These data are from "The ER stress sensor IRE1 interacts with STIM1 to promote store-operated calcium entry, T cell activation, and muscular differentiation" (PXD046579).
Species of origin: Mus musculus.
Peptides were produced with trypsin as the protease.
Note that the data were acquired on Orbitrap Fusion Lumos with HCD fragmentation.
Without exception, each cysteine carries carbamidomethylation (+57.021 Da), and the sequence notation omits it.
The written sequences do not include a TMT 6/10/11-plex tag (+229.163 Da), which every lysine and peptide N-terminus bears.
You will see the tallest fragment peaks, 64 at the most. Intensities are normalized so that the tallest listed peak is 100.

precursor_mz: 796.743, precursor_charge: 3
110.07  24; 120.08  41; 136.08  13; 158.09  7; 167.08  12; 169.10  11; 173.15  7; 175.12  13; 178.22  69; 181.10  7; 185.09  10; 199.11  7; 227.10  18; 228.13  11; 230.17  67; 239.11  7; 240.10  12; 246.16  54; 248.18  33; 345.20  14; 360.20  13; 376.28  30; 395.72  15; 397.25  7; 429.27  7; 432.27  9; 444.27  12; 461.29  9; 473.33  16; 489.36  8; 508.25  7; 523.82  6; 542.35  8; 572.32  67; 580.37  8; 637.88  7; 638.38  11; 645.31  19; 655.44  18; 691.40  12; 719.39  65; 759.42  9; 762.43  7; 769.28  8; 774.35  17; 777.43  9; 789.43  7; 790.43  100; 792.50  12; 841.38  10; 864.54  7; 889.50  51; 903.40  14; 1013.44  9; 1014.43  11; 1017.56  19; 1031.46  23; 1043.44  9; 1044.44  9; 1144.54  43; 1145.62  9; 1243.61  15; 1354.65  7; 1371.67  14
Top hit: DVQFAVQQVLQEEHFDAR
Chance of being right: 99%
Modifications: only the fixed ones
Chemical formula: C103[13C]4H163N28[15N]O33
Matched intensity: 63%
Bonds covered: 17 of 17
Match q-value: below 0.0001
Measured neutral mass: 2387.207 Da
Marked peaks: 175.12 = y1, 246.16 = y2, 181.10 = y3^2+, 508.25 = y4, 645.31 = y5, 774.35 = y6, 903.40 = y7, 1031.46 = y8, 1144.54 = y9, 1243.61 = y10, 1371.67 = y11, 345.20 = b1, 444.27 = b2, 572.32 = b3, 719.39 = b4, 790.43 = b5, 889.50 = b6, 1017.56 = b7, 1145.62 = b8, 158.09 = y1-NH3, 1013.44 = y8-H2O, 1014.43 = y8-NH3, 1354.65 = y11-NH3, 691.40 = a4, 762.43 = a5, 228.13 = internal VQ, 110.07 = immonium H, 120.08 = immonium F, 230.17 = intact tag